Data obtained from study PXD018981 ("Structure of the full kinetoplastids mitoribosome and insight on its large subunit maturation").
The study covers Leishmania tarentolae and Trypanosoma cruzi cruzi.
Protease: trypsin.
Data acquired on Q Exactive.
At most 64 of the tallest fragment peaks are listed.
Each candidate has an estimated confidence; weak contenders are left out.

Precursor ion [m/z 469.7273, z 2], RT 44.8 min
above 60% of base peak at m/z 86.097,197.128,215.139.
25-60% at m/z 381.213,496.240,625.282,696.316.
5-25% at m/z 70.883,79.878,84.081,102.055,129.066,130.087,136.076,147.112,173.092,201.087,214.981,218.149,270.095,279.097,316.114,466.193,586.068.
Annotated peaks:
ion	m/z
y1 +K	147.112
y2 +A	218.149
y3 +Y	381.213
y4 +D	496.240
y5 +E	625.282
y6 +A	696.316
y1-NH3	130.087
a1	102.055
a2	215.139
internal-AE-CO	173.092
internal-AE	201.087
internal-DY	279.097
internal-AED	316.114
imm K-NH3	84.081
imm L/I	86.097
imm Y	136.076
Peptide: EIAEDYAK
Confidence: 99%
Runners-up: none
Mods: none; Monoisotopic mass: 937.4393 Da; Mass error: +0.8 ppm; Bond coverage: 6 of 7; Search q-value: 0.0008